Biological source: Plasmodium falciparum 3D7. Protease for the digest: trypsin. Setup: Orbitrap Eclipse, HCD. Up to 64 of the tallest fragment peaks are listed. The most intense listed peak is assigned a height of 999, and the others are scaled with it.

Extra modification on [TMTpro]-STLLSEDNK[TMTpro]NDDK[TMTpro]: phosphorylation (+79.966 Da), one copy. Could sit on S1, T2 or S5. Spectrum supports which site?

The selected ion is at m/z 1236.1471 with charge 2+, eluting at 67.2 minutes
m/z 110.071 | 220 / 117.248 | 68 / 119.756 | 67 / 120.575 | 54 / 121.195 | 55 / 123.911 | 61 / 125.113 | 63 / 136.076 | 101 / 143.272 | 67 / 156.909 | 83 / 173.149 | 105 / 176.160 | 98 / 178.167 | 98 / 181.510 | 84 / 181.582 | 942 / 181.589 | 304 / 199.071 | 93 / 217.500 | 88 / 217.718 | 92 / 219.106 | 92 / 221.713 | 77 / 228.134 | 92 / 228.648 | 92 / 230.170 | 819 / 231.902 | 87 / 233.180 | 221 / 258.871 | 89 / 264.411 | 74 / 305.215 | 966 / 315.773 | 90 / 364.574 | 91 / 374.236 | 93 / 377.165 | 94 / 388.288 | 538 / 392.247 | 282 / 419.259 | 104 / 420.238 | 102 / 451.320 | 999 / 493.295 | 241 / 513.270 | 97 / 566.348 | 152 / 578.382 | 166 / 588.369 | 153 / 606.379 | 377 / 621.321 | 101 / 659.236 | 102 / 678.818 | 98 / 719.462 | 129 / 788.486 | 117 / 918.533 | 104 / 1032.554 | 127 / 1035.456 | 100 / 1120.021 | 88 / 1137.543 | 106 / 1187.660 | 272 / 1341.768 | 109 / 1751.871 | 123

The observation of b2 at 493.295, b3 at 606.379 and b4 at 719.462 is consistent with S5 and inconsistent with T2. When tested against b1 at 392.247, b2 at 493.295 and b3 at 606.379, the placement at S5 holds and the placement at S1 does not. Modification site S5, peptide [TMTpro]-STLLS[Phospho]EDNK[TMTpro]NDDK[TMTpro].

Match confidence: 99%
Fragment matches: 451.320: y1, 305.215: tag ion, 606.379: b3, 392.247: b1, 493.295: b2, 578.382: a3, 588.369: b3-H2O, 566.348: y2, 719.462: b4, 1032.554: b7-H3PO4, 788.486: b5-H3PO4, 1341.768: y6